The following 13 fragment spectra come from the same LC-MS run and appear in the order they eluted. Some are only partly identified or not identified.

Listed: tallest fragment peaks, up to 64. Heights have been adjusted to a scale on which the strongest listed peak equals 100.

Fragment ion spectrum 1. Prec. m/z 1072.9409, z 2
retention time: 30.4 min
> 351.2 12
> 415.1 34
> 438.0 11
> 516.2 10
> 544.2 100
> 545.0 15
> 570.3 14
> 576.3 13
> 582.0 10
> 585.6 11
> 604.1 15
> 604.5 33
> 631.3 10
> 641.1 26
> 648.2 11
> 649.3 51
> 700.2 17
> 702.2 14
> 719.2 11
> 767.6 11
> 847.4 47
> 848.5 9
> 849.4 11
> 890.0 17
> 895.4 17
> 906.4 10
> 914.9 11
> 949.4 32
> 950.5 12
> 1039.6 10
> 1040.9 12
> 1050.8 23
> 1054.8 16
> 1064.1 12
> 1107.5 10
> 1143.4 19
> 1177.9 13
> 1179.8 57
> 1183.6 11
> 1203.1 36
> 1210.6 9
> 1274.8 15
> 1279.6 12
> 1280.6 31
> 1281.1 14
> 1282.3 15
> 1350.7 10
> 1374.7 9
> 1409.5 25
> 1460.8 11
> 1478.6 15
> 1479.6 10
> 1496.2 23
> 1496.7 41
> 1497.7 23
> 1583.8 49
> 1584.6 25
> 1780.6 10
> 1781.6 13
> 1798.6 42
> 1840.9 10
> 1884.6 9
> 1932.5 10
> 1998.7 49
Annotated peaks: b5-H2O = 544.2, y10 = 1179.8, b6 = 649.3, y14 = 1583.8, b18 = 1998.7, b8-H2O = 847.4, b16 = 1798.6, y13 = 1496.7, b4-H2O = 415.1, y5 = 604.5, y8 = 949.4, y11 = 1280.6, y11^2 = 641.1, y12 = 1409.5, y14+i = 1584.6, y13+i = 1497.7, b5-H2O+i = 545.0, y13-H2O = 1478.6, b16-NH3 = 1781.6, y8+i = 950.5, b12-H2O = 1279.6, p-H2O^2 = 1064.1, y6 = 719.2, b6-H2O = 631.3, y13-H2O+i = 1479.6, b16-H2O = 1780.6
Candidate: (fo)-SSETESSETTETEDKEAEK
Confidence: 0.85
Also possible: none
Theoretical neutral mass: 2143.8764 Da
Precursor mass error: -4.3 ppm
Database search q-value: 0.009

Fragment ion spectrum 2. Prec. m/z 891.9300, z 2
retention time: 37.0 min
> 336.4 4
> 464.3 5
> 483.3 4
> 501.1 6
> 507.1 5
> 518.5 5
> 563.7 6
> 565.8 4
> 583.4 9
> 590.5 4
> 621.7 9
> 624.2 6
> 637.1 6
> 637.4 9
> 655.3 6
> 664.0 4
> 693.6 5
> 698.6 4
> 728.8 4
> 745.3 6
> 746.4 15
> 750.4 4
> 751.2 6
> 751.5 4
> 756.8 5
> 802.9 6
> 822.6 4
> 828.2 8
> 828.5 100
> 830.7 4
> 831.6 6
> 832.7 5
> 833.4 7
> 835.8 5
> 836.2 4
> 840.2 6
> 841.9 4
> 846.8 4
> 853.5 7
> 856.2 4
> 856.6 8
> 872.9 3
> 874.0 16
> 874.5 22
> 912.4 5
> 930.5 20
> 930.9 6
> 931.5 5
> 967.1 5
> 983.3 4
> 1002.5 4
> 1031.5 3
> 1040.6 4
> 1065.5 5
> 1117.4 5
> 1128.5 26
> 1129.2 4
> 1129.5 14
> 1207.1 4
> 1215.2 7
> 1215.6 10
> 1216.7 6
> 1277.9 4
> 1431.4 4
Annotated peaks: y11 = 1128.5, y9 = 930.5, y12 = 1215.6, b8-H2O = 637.4, y18^2 = 856.6, y8 = 833.4, b10 = 853.5, b8 = 655.3, y12+i = 1216.7, b12 = 1065.5, y9-H2O = 912.4, y16^2 = 751.5, y10 = 1031.5
Candidate: APIASGASPTPN(deam)GNSSRPT
Confidence: 0.90
Also possible: none
Theoretical neutral mass: 1781.8544 Da
Precursor mass error: -5.0 ppm
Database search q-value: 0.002

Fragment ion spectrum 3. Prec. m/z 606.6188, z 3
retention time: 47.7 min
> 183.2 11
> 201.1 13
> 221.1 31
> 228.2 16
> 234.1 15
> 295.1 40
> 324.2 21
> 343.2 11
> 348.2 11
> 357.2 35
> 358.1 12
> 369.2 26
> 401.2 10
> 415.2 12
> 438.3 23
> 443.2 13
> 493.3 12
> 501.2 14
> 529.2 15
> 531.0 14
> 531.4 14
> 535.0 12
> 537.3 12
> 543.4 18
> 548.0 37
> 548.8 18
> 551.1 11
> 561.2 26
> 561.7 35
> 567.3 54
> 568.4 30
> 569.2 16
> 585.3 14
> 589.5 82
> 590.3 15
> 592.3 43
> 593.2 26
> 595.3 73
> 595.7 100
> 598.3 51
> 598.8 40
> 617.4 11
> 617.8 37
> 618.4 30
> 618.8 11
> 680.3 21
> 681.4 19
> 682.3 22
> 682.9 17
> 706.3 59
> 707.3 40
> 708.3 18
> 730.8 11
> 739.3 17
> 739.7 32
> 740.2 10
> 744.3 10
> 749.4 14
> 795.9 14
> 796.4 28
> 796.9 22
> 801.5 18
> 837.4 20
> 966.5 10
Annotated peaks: y7 = 706.3, b5-H2O = 567.3, y6 = 592.3, b9-H2O^2 = 548.0, y10^2 = 561.2, b4-H2O = 438.3, y12^2 = 682.3, b3-H2O = 324.2, b6-H2O = 680.3, b7-NH3 = 837.4, y13^2 = 739.3, y2 = 234.1, b5 = 585.3, a2 = 201.1, y11^2 = 617.4
Candidate: EVLNELREENGGDESK
Confidence: 0.90
Also possible: none
Theoretical neutral mass: 1816.8439 Da
Precursor mass error: -5.1 ppm

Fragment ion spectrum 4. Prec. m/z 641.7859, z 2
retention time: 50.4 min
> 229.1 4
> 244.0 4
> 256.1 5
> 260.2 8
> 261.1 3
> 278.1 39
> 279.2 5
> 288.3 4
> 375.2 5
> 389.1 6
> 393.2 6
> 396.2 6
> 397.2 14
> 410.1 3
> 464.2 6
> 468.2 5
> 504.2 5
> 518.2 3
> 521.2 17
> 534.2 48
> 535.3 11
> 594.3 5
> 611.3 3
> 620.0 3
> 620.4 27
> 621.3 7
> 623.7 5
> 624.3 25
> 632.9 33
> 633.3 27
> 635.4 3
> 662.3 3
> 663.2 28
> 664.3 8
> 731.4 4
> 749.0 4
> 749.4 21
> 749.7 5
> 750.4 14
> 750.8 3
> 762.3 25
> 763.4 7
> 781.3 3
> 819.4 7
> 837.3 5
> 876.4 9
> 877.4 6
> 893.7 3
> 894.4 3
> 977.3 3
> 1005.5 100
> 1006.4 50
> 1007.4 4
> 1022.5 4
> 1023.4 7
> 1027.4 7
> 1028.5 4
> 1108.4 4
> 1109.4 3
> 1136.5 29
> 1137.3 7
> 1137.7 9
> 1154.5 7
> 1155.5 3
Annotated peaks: b9 = 1005.5, b9+i = 1006.4, b4 = 534.2, y2 = 278.1, p-H2O^2 = 632.9, b10 = 1136.5, b5 = 663.2, y6 = 620.4, b6 = 762.3, y7 = 749.4, y5 = 521.2, b4+i = 535.3, b8 = 876.4, y2-H2O = 260.2, b5+i = 664.3, b6+i = 763.4, b7 = 819.4, y6+i = 621.3, b10+i = 1137.3, y9 = 1027.4, y4 = 464.2, b8+i = 877.4, y3-H2O = 389.1, y5-NH3 = 504.2, y7^2 = 375.2, b2 = 256.1, y7-H2O = 731.4, y9+i = 1028.5
Candidate: (fo)-ARYDEVGGEMK
Confidence: 0.85
Also possible: none
Theoretical neutral mass: 1281.5660 Da
Precursor mass error: -6.8 ppm
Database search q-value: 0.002

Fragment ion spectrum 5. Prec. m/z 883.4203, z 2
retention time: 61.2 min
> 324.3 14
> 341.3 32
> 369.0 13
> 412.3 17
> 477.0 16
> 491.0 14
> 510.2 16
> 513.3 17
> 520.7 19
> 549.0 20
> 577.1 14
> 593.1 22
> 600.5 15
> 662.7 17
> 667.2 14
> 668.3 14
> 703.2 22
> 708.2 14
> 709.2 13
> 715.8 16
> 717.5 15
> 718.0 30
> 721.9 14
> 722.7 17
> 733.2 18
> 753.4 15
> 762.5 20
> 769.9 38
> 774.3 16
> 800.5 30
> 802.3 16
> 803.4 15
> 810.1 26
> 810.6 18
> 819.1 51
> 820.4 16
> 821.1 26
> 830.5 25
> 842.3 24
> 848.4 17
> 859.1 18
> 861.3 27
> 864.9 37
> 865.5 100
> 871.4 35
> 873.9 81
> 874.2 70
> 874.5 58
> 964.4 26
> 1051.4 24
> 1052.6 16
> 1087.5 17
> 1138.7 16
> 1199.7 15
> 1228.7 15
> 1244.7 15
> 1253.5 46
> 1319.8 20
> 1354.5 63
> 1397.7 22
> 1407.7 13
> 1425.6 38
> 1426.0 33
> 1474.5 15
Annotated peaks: p-H2O^2 = 874.2, y14 = 1354.5, y13 = 1253.5, y15 = 1425.6, y16^2 = 769.9, b3 = 341.3, y10 = 964.4, y11 = 1051.4, b9-NH3 = 842.3, y5 = 549.0, y7 = 733.2, b4 = 412.3, b12-NH3 = 1087.5, b5 = 513.3, b8 = 802.3, a8 = 774.3, y8 = 820.4
Candidate: NLIATSDSGSSAIES(fo)GTK
Confidence: 0.50
Also possible: NLIATSDSGSSAIESGT(fo)K (prob. 0.35)
The site of the modification is ambiguous.

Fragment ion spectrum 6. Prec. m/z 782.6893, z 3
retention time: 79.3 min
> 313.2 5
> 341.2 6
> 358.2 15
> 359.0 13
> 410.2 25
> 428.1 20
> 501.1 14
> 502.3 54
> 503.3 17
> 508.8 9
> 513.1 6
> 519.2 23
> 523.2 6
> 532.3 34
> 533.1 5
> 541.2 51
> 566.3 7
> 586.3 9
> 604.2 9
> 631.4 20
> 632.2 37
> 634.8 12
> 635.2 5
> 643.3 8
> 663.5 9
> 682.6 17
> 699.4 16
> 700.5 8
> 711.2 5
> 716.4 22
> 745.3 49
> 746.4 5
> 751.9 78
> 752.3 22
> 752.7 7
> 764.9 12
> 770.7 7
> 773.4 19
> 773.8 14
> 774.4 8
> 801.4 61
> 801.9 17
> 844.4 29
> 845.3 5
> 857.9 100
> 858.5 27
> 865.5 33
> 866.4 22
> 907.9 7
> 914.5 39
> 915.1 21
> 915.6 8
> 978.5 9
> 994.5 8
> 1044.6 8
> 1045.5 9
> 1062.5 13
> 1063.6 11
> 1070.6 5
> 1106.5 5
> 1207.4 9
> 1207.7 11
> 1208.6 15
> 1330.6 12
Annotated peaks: y15^2 = 857.9, y13^2 = 751.9, y14^2 = 801.4, b6 = 745.3, y16^2 = 914.5, b5 = 632.2, y5 = 532.3, b7 = 844.4, b4 = 519.2, y12^2 = 716.4, y7 = 773.4, b4-H2O = 501.1, b11 = 1330.6, y11^2 = 634.8, y9^2 = 508.8, y18^2 = 1045.5, y17^3 = 663.5, y6-NH3 = 643.3, y17^2 = 994.5, b15^2 = 907.9, y10^2 = 566.3, b3-H2O = 341.2, b7+i = 845.3, b6+i = 746.4
Candidate: C(cam)N(-nh3)TC(cam)ILVAYHDDKIQPGAC(cam)K
Confidence: 0.90
Also possible: none
Theoretical neutral mass: 2345.0603 Da
Precursor mass error: -6.0 ppm

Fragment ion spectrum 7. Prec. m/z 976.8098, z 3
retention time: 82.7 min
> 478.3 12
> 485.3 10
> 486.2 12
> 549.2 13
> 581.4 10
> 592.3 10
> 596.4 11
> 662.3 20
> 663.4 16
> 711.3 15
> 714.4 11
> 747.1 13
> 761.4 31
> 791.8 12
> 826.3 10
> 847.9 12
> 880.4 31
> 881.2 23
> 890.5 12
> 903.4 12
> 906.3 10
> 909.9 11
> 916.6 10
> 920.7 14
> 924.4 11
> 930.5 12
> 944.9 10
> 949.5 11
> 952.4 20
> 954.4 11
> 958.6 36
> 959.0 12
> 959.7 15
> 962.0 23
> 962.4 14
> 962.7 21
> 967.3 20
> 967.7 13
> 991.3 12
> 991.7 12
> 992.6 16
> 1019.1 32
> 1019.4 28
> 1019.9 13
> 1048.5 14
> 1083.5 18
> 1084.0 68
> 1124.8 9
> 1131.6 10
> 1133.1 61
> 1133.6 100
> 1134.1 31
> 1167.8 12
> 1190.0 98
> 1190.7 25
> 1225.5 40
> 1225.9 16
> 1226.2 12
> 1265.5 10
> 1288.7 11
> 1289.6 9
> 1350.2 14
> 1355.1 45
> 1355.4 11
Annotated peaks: y21^2 = 1190.0, y19^2 = 1084.0, y24^2 = 1355.1, y22^2 = 1225.5, y18^2 = 1019.1, b7 = 761.4, y17^2 = 962.0, b6 = 662.3, b5 = 549.2, b4 = 478.3, b8 = 890.5
Candidate: AM(ox)MQAIVENPSLASTYRPTSVTC(cam)VQR selected as M+2
Confidence: 0.50
Also possible: AM(ox)MQAIVEN(deam)PSLASTYRPTSVTC(cam)VQR selected as M+1 (prob. 0.20); AMM(ox)QAIVENPSLASTYRPTSVTC(cam)VQR selected as M+2 (prob. 0.10); AM(ox)MQAIVENPSLASTYRPTSVTC(cam)VQ(deam)R selected as M+1 (prob. 0.05)

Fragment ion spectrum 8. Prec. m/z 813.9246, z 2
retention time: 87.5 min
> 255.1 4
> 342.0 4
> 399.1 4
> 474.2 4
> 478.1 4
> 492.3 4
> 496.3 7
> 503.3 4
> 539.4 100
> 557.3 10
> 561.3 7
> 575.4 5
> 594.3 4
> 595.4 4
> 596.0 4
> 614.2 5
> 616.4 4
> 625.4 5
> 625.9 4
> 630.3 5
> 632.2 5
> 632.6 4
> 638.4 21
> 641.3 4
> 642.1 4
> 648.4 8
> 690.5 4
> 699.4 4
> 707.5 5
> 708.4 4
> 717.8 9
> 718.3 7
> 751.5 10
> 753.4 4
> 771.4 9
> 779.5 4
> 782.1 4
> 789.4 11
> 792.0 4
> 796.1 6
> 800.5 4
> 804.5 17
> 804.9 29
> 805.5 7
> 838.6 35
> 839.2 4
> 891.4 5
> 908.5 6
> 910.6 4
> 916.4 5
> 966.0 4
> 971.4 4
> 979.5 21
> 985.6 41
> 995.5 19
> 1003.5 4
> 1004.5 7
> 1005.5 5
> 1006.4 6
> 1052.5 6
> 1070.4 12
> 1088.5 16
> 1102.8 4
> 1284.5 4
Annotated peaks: y5 = 539.4, y9 = 985.6, y8 = 838.6, p-H2O^2 = 804.9, y6 = 638.4, b10 = 1088.5, b10-H2O = 1070.4, b7 = 789.4, y10^2 = 557.3, y7 = 751.5, b7-H2O = 771.4, b5-H2O = 496.3, a6 = 614.2, b9-H2O = 971.4, y2-NH3 = 255.1, b4 = 399.1
Candidate: (fo)-SGPEDKFSLVPVAPR
Confidence: 0.80
Also possible: none

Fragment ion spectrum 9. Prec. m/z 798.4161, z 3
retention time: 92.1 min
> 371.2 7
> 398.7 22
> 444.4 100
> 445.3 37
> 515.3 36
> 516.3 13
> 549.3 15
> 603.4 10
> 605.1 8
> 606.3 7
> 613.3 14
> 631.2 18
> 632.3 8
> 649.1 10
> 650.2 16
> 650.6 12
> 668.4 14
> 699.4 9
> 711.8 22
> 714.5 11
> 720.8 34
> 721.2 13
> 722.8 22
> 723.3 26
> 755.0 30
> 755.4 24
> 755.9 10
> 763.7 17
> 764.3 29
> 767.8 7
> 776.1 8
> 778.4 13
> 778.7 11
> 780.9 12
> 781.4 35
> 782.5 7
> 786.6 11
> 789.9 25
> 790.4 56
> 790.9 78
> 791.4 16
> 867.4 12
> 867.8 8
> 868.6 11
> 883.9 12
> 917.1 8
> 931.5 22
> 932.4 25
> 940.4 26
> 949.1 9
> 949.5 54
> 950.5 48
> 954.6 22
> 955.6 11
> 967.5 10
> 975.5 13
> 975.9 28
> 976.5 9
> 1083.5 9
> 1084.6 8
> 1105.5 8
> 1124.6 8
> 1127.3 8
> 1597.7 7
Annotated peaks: y4 = 444.4, b14-H2O^2 = 790.4, b8 = 949.5, y4+i = 445.3, y5 = 515.3, b12^2 = 720.8, b13-H2O^2 = 755.0, b13^2 or y15-NH3^2 = 764.3, b18^2 = 975.9, b17^2 = 940.4, y14^2 = 723.3, y10 = 954.6, y8^2 = 398.7, y5+i = 516.3, y9 = 867.4, b16^2 = 883.9, y10+i = 955.6, y7 = 699.4, y11 = 1083.5, y11+i = 1084.6, b14 = 1597.7
Candidate: (fo)-IFLHHSSVPYTESAPALAPVTK
Confidence: 0.50
Also possible: IFLHHSS(fo)VPYTESAPALAPVTK (prob. 0.10)
The site of the modification is ambiguous.

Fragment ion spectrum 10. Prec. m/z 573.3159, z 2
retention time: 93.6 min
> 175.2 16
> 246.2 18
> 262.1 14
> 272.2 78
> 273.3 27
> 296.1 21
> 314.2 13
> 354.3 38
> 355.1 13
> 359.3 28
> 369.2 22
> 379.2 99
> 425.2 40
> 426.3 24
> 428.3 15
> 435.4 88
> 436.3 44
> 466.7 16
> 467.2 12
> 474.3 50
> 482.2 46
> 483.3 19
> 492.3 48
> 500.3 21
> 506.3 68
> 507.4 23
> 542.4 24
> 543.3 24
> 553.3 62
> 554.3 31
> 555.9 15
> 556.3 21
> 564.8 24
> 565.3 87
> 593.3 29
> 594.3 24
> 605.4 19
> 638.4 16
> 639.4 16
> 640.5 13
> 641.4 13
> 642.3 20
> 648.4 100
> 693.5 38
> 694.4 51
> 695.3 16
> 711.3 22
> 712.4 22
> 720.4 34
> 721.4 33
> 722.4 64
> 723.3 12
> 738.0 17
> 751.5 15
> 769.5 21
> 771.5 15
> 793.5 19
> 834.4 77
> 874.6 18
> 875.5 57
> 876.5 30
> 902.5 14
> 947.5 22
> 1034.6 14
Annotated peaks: y3 = 435.4, y2 = 272.2, y4 = 506.3, b6 = 553.3, b5 = 482.2, b4 = 425.2, b8-H2O = 693.5, b3 = 354.3, b6+i = 554.3, y5 = 593.3, y4+i = 507.4, b8 = 711.3, b5+i = 483.3, b9 = 874.6, y1 = 175.2, b3+i = 355.1
Candidate: (fo)-LIVAGASAYPR
Confidence: 0.90
Also possible: none
Theoretical neutral mass: 1144.6241 Da
Precursor mass error: -5.9 ppm
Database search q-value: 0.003

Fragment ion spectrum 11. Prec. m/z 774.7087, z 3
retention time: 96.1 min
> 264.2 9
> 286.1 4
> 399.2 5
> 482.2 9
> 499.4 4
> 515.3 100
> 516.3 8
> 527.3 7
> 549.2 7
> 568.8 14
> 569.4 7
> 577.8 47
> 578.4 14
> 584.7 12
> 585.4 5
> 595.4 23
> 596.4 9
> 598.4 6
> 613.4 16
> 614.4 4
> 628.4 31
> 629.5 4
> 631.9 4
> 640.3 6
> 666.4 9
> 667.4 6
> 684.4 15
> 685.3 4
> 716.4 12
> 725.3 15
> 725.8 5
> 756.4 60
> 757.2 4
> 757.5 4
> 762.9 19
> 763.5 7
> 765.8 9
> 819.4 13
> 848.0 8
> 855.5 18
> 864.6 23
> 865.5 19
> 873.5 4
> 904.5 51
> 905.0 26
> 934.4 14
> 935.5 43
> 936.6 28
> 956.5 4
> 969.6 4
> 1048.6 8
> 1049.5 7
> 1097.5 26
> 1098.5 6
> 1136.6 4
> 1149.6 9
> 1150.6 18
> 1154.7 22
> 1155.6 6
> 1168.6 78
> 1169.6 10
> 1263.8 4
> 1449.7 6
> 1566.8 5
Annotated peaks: y5 = 515.3, b10 = 1168.6, y7 = 756.4, b16^2 = 904.5, y11^2 = 577.8, y6 = 628.4, b9 = 1097.5, y11 = 1154.7, y8 = 855.5, b10-H2O = 1150.6, y12^2 = 613.4, b13-H2O^2 = 725.3, b8 = 934.4, y11-H2O^2 = 568.8, b7 = 819.4, b10^2 = 584.7, y20^3 = 716.4, b10+i = 1169.6, b15^2 = 848.0, b9^2 = 549.2, b9+i = 1098.5, b13-H2O = 1449.7, y11+i = 1155.6, b14 = 1566.8, y11-H2O = 1136.6, y6+i = 629.5, y2-H2O = 286.1, y9 = 956.5
Candidate: (fo)-FTEKDGIDYAPTTVQLPGGER
Confidence: 0.35
Also possible: none

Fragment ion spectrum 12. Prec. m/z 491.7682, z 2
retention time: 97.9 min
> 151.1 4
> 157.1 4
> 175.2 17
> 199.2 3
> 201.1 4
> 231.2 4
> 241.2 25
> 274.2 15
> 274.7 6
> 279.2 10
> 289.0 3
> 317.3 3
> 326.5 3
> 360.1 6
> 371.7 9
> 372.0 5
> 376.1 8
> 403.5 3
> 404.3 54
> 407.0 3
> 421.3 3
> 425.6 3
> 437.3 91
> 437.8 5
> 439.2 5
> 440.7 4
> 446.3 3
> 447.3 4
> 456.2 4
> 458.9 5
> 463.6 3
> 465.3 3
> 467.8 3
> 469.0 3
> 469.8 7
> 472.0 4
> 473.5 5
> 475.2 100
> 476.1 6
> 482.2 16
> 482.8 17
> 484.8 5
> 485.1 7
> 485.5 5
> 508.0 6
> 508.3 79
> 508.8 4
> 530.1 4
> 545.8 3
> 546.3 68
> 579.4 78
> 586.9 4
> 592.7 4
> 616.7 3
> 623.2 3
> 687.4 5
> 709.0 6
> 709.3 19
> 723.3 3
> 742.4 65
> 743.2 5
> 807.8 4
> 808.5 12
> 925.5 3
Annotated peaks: b4 = 475.2, y3 = 437.3, y4 = 508.3, y5 = 579.4, b5 = 546.3, y6 = 742.4, b3 = 404.3, b2 = 241.2, b6 = 709.3, y1 = 175.2, p-H2O^2 = 482.8, y2 = 274.2, b7 = 808.5, y6^2 = 371.7, b4+i = 476.1, y1-H2O = 157.1, a4 = 447.3
Candidate: (fo)-IVYAAYVR
Confidence: 0.90
Also possible: none
Theoretical neutral mass: 981.5284 Da
Precursor mass error: -6.6 ppm
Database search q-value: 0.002

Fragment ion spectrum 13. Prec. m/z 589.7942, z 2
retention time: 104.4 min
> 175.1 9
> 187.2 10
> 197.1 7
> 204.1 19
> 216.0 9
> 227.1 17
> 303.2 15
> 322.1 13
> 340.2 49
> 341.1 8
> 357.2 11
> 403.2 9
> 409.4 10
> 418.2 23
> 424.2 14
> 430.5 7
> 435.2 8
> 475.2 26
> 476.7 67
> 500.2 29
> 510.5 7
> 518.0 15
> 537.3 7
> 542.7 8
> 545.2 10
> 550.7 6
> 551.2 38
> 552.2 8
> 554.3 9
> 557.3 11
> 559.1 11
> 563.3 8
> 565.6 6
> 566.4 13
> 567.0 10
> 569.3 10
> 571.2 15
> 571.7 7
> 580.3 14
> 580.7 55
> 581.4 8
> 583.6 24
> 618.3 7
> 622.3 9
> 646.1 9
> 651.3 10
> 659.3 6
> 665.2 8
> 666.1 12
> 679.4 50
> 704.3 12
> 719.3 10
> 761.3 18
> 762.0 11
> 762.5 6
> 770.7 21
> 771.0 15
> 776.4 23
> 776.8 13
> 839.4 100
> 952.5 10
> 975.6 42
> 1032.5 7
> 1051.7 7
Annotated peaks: y8 = 839.4, y9^2 = 476.7, p-H2O^2 = 580.7, y7 = 679.4, b3 = 340.2, b9 = 975.6, b4 = 500.2, y5 = 475.2, y4 = 418.2, y2 = 204.1, b7 = 761.3, b2 = 227.1, y3 = 303.2, b3-H2O = 322.1, b6 = 704.3, b5 = 557.3, y9 = 952.5, y6 = 622.3, y10 = 1051.7, b10 = 1032.5
Candidate: (fo)-VVIC(cam)GFGDVGK
Confidence: 0.90
Also possible: none
Theoretical neutral mass: 1177.5801 Da
Precursor mass error: -5.3 ppm
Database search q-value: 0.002

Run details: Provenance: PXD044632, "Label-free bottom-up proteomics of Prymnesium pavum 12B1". The sample was taken from Prymnesium parvum. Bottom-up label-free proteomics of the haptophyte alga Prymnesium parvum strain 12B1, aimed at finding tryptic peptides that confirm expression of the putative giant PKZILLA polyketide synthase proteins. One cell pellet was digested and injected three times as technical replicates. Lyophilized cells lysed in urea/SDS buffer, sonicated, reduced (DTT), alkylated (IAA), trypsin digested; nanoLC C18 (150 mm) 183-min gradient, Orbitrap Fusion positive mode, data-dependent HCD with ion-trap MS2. Sample details: strain: 12B1; material: lyophilized cell pellet; extract: tryptic peptides (urea/SDS lysate). Digestion was done with trypsin. Peptides were fragmented with CID and the spectra were recorded on Orbitrap Fusion. Fragments were measured at unit resolution, so match them within 0.5 m/z.